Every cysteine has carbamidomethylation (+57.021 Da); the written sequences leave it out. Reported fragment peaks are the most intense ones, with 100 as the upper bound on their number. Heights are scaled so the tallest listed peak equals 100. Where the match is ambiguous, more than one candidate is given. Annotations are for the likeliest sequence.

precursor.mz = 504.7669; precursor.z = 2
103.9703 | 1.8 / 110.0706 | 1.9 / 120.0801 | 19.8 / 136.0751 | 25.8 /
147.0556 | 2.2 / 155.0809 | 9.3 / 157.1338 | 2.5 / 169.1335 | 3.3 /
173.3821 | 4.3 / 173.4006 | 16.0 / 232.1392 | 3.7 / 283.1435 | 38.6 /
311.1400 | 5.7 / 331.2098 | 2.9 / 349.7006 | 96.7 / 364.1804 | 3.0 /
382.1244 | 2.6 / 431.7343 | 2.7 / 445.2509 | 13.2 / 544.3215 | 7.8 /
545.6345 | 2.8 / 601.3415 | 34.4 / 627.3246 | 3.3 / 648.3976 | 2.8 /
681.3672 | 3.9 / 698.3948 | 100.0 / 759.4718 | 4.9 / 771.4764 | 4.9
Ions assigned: 232.14 is y2; 331.21 is y3; 445.25 is y4; 544.32 is y5; 601.34 is y6; 698.39 is y7; 349.70 is y7 2+; 311.14 is b2; 681.37 is y7-NH3; 283.14 is a2; 155.08 is int. PG; 120.08 is immonium F; 136.08 is immonium Y
Possible sequences:
#1 FYPGVNVGR (99%)
Molecular formula: C47H69N13O12; Precursor error: +0.4 ppm; From protein: Large ribosomal subunit protein bL27 (rpmA, A0A0D8FYG4); Protein positions: 45-53; Protein's organism: Ferrimicrobium acidiphilum; Order not shown by the fragments: F1-Y2, G8-R9

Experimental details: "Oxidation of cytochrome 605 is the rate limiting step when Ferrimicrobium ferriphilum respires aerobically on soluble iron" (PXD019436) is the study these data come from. Species of origin: Ferrimicrobium acidiphilum DSM 19497. The sample: run type: fraction series; strain: DSM 19497; material: cells; fraction: basic reverse phase fraction 11. The proteins were cleaved with trypsin. Instrument: Orbitrap Fusion, HCD.